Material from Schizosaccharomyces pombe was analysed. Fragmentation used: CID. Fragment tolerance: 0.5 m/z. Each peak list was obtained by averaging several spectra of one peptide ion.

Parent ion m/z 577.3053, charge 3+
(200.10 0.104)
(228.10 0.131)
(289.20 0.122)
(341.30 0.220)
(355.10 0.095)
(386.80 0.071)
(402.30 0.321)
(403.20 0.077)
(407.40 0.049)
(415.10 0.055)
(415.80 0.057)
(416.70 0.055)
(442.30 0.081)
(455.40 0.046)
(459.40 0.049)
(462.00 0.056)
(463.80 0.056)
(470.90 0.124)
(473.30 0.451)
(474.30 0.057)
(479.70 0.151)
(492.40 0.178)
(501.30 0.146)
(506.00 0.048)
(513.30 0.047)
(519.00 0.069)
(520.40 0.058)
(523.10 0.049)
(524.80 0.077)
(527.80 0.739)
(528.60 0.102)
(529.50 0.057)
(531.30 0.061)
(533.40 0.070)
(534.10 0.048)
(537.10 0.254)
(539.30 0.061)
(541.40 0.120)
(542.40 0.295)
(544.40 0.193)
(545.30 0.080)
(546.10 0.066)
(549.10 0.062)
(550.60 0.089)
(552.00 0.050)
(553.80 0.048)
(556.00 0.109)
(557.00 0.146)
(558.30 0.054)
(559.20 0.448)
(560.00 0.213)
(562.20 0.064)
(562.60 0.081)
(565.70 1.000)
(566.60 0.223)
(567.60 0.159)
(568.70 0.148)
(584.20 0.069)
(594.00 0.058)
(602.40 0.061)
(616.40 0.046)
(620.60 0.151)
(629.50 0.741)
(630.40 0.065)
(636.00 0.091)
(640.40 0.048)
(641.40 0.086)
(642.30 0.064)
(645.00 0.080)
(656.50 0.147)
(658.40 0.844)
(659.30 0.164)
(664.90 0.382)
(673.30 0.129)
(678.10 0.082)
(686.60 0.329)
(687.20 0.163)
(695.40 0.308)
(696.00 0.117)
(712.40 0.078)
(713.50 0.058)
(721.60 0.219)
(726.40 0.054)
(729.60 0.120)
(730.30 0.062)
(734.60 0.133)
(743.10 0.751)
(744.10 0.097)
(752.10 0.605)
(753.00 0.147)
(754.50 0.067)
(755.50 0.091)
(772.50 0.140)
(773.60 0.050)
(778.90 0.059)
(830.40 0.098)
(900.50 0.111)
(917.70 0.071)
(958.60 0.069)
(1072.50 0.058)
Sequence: NLLTC[Carbamidomethyl]AVQTANAALNR [99%]
Modified residues: carbamidomethylation on C5
Molecular formula: C71H124N24O24S
Calculated monoisotopic mass: 1728.8941 Da
Matched intensity: 57%
Backbone bonds with an ion: 13 of 15
From protein: Probable succinate dehydrogenase [ubiquinone] flavoprotein subunit, mitochondrial (sdh1, Q9UTJ7)
Stretches of unproven order: N1-L2, N15-R16
Annotated peaks: a2 = 200.10, b2 = 228.10, y2 = 289.20, b3 = 341.30, y3 = 402.30, y3 13C = 403.20, y8 2+ = 415.80, b4 = 442.30, y9-H2O 2+ = 470.90, y4 = 473.30, y4 13C = 474.30, y9 2+ = 479.70, b9-H2O 2+ = 492.40, b9 2+ = 501.30, b10-H2O 2+ = 527.80, b10 2+ = 537.10, y5 = 544.40, y5 13C = 545.30, y11-H2O 2+ = 556.00, b5 = 602.40, b12-H2O 2+ = 620.60, b12 2+ = 629.50, y12-H2O 2+ = 636.00, y6-H2O = 640.40, y6-NH3 = 641.40, y12 2+ = 645.00, y6 = 658.40, y6 13C = 659.30, b13 2+ = 664.90, b6 = 673.30, y13 2+ = 695.40, b14 2+ = 721.60, y14-H2O 2+ = 743.10, y14 2+ = 752.10, b7-H2O = 754.50, b7 = 772.50, b7 13C = 773.60, y8 = 830.40, b8 = 900.50, y9 = 958.60, b10 = 1072.50